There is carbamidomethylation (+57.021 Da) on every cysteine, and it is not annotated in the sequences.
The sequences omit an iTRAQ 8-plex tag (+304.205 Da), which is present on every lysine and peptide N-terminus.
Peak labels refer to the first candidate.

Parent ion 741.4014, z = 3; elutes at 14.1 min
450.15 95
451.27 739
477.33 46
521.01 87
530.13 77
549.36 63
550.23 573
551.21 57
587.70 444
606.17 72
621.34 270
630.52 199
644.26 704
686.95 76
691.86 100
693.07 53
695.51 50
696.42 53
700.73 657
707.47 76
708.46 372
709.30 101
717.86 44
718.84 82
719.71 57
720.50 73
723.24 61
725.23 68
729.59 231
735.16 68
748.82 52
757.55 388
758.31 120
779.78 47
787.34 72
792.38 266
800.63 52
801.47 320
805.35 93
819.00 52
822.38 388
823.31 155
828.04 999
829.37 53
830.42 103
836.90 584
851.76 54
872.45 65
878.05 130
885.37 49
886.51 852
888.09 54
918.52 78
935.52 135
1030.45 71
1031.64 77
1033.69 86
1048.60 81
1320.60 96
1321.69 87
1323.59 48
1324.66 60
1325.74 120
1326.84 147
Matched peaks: y1 451.27, y2 550.23, y3 621.34, y4 708.46, y5 822.38, y6 935.52, y7 1048.60, b2 477.33, b3 606.17, b5 830.42, b7^2+ 530.13, b8^2+ 587.70, b9^2+ 644.26, b10^2+ 700.73, b11^2+ 757.55, b12^2+ 801.47, b13^2+ 836.90, b14^2+ 886.51, y5-NH3 805.35, y6-NH3 918.52, b10-H2O^2+ 691.86, b12-H2O^2+ 792.38, b13-H2O^2+ 828.04, y2 isotope 551.21, y4 isotope 709.30, y5 isotope 823.31
Matches:
1. GDESHTQDLLNSAVK, probability 99%
Formula: C80[13C]14H156N26[15N]2O33
Error: +1.1 ppm
Matched intensity: 74%
Bond coverage: 11 of 14
Order not fixed by the main ion series: G1-D2, S4-H5, T6-Q7

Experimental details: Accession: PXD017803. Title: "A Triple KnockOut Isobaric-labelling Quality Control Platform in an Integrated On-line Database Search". Sampled organism(s): Saccharomyces cerevisiae. Yeast digests labelled with TMTpro following the SL-TMT protocol; analysed on Orbitrap Fusion/Fusion Lumos by real-time search SPS-MS3 or high-resolution MS2. Digestion: trypsin. Spectra were acquired by CID fragmentation. MS2 resolution: low (0.5 m/z tolerance).